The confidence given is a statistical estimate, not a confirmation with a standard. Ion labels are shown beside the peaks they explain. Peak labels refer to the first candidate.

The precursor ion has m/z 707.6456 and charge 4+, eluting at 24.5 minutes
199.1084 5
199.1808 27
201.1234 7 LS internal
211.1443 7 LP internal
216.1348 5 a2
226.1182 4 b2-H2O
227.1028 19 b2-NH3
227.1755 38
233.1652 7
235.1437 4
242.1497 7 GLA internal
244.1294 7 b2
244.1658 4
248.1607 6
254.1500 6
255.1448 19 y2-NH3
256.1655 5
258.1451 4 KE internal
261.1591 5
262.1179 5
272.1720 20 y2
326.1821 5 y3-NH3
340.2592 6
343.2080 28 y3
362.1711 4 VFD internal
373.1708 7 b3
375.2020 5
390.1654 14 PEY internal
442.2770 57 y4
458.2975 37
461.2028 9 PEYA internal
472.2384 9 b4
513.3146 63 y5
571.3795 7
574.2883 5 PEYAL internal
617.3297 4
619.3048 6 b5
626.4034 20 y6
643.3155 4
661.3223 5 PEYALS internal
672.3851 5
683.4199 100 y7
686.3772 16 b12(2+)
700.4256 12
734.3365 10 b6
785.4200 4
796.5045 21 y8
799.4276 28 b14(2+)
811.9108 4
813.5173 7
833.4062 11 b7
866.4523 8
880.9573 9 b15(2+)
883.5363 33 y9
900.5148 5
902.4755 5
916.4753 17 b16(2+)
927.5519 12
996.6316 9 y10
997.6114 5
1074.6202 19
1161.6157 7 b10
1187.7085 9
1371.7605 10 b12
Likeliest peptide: DKEVFDVSKLPIPEYALSLGLAVAPR (confidence 99%)
Molecular formula: C131H211N31O38
Monoisotopic mass: 2826.5531 Da
Bonds covered: 19 of 25
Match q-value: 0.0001
From protein: Probable ATP-dependent RNA helicase DDX10 (DDX10, Q13206)
Position in protein: 484-509
Stretches of unproven order: D1-K2, S8-L10, P11-I12, P13-E14, P25-R26
Likely also present: ILIFNIEIPITK, 2+, precursor 707.44. Ions: b2 227.1755, y2 248.1607, b3 340.2592, y4 458.2975, y5 571.3795, y6 700.4256, y8 927.5519, y9 1074.6202, y10 1187.7085

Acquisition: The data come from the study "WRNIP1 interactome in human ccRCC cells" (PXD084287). The material is from Homo sapiens. Sample conditions: strain: 786-O; material: cell lysate immunoprecipitate; health: clear cell renal cell carcinoma; treatment: MG132; time: 6 h; extract: anti-WRNIP1 immunoprecipitation. Enzyme used for proteolysis: trypsin. Instrument used: Q Exactive HF. Fragmentation used: HCD.